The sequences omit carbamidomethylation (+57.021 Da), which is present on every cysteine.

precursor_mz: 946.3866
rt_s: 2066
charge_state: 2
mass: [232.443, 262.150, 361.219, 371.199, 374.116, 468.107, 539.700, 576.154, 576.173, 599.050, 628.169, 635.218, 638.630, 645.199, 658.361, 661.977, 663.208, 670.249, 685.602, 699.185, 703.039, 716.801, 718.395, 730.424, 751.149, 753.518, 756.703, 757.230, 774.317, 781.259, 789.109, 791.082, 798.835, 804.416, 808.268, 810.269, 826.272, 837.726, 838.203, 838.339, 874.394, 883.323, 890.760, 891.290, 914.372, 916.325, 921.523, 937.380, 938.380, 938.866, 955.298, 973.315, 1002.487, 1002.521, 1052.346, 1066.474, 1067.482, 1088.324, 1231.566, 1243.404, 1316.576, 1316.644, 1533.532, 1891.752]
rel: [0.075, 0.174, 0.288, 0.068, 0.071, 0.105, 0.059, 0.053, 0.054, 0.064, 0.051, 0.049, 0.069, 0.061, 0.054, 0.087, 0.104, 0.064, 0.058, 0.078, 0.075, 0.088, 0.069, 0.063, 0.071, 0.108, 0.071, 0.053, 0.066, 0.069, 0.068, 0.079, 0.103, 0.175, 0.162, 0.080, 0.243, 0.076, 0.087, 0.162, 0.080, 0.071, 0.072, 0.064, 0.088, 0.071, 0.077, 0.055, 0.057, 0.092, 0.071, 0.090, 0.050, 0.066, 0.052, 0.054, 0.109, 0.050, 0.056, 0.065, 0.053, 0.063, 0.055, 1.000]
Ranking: {"SEEDDSYM(+15.99)DSNEIVSR": "90%"}
Modified residues: oxidation on M8
Calculated monoisotopic mass: 1890.7425 Da
Mass error: +8.5 ppm
Explained intensity: 49%
Backbone bonds with an ion: 8 of 15
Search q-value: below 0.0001
Marked peaks: 262.150 = y2, 361.219 = y3, 374.116 = internal EED, 576.173 = b5, 635.218 = a6, 645.199 = b6-H2O, 663.208 = b6, 804.416 = y7, 808.268 = b7-H2O, 826.272 = b7, 838.339 = y14++, 914.372 = precursor-CH4SO++, 937.380 = precursor-H2O++, 955.298 = b8-H2O, 973.315 = b8, 1002.487 = y9-CH4SO, 1066.474 = y9, 1088.324 = b9, 1316.576 = y11, 1891.752 = precursor

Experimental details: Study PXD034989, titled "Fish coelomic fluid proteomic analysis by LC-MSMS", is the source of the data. The peptides come from proteins digested with trypsin. Instrument of acquisition: timsTOF Pro.